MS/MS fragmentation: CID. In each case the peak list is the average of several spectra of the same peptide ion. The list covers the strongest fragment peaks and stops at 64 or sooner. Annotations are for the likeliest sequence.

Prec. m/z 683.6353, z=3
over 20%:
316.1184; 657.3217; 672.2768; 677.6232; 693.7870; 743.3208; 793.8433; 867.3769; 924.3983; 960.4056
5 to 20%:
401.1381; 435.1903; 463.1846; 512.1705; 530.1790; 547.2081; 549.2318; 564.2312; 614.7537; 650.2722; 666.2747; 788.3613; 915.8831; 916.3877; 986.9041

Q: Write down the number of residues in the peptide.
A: 18 residues.

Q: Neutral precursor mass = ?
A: The calculation (m/z − 1.00728) × 3 returns 2047.884 Da.

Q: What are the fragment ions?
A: 316.1184 (b3+), 401.1381 (internal GDMP), 435.1903 (a4+), 463.1846 (b4+), 547.2081 (b5-NH3+), 549.2318 (y9++), 564.2312 (b5+), 614.7537 (y10++), 650.2722 (y11++), 657.3217 (y5+), 677.6232 (precursor-H2O+++), 693.7870 (y12++), 743.3208 (y13++), 788.3613 (y6+), 793.8433 (y14++), 867.3769 (y15++), 915.8831 (y16-NH3++), 916.3877 (y16-NH3++ 13C), 924.3983 (y16++), 960.4056 (y8+)

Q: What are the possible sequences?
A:
  SNNFTVSAMHGDMPQQER [0.99]